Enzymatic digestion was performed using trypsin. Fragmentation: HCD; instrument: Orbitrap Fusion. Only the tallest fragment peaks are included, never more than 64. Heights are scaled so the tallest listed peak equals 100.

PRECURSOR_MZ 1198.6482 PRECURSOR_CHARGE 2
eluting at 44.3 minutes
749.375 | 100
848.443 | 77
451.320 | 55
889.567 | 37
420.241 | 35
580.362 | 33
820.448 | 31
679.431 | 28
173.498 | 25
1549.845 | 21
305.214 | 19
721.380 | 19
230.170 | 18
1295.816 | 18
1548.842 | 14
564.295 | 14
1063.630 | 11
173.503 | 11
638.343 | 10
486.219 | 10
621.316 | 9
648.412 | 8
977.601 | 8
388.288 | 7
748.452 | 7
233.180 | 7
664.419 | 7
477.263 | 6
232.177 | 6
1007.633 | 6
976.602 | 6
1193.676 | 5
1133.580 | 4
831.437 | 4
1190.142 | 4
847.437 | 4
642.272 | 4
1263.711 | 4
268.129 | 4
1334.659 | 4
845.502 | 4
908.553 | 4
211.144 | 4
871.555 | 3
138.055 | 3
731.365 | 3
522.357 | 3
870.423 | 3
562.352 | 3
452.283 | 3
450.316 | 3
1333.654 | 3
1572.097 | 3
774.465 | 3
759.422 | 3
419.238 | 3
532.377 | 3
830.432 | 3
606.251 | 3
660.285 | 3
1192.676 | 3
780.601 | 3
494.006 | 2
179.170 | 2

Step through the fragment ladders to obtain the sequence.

Precursor m/z 1198.6482, charge 2+, neutral mass 2395.282 Da.

Stepping through the y ions from the C-terminus, beginning from water plus a proton (19.018):
y1 451.320: +432.302 = K(+304.21)
y2 580.362: +129.042 = E
y3 679.431: +99.069 = V
y5 889.567: +210.136 = a gap (could be L/I + P, in either order)
y6 976.602: +87.035 = S
y7 1063.630: +87.028 = S
y8 1192.676: +129.046 = E
y9 1263.711: +71.035 = A
y 1548.842: +285.131 = a gap (could be E + R, or V + W, in either order)
Final y -> MH+: 847.45 = residues not identified by this step

The b ladder begins at 1.007 (a proton) and is read from the N-terminus:
b1 420.241: +419.234 = D with the terminal +304.21
b2 477.263: +57.022 = G
b3 564.295: +87.032 = S
b4 621.316: +57.021 = G
b5 749.375: +128.059 = Q
b6 848.443: +99.068 = V
b 1133.580: +285.137 = a gap (could be E + R, or V + W, in either order)
b 1333.654: +200.074 = a gap (could be A + E, in either order)

The steps fix (tmtpro)-DGSGQV[285.137 Da]AESS[210.136 Da]VEK(tmtpro), where a mass stands for residues that they leave open.

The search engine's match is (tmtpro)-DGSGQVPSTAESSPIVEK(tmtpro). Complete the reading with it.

PST weighs 285.132, for the gap of 285.137.
PI weighs 210.137, for the gap of 210.136.
Peptide mass: 2395.273 Da (calculated).

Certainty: 99%
Peak assignments: 211.144 int(PI) | 305.214 cleaved tag | 420.241 b1 | 451.320 y1 | 477.263 b2 | 486.219 int(PSTAE) | 562.352 y2-H2O | 564.295 b3 | 580.362 y2 | 621.316 b4 | 679.431 y3 | 721.380 a5 | 731.365 b5-H2O | 749.375 b5 | 820.448 a6 | 830.432 b6-H2O | 848.443 b6 | 871.555 y5-H2O | 889.567 y5 | 976.602 y6 | 1063.630 y7 | 1133.580 b9 | 1192.676 y8 | 1263.711 y9 | 1333.654 b11 | 1334.659 b11 13C | 1548.842 y12 | 1549.845 y12 13C